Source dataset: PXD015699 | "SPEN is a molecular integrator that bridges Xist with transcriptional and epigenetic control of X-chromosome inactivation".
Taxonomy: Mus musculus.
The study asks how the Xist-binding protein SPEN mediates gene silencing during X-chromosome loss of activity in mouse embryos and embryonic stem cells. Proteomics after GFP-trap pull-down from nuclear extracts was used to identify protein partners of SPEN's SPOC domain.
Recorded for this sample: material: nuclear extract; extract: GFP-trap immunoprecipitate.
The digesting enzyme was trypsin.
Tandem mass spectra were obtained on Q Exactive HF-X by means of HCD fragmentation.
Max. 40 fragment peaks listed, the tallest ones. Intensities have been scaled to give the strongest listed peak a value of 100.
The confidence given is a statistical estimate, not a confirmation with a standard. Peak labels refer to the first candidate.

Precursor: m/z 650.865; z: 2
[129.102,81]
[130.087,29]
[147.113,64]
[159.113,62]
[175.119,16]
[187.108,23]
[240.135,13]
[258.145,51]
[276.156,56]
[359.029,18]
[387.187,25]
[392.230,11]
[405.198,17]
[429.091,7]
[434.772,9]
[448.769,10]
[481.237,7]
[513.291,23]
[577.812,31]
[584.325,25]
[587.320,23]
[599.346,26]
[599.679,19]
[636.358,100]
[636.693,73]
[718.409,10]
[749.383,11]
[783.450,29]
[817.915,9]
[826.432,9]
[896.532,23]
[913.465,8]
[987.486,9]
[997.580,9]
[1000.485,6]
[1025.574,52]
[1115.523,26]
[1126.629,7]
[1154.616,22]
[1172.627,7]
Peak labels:
147.113: y1
276.156: y2
405.198: y3
1172.627: y9
783.450: b6
392.230: b6^2
896.532: b7
448.769: b7^2
1025.574: b8
513.291: b8^2
1154.616: b9
577.812: b9^2
129.102: y1-H2O
130.087: y1-NH3
258.145: y2-H2O
387.187: y3-H2O
997.580: a8
1126.629: a9
Possible sequences:
#1 KIRQQEIEEK: very high
Mods: none; Formula: C55H97N17O19; Theoretical neutral mass: 1299.7147 Da; Matched intensity: 52%; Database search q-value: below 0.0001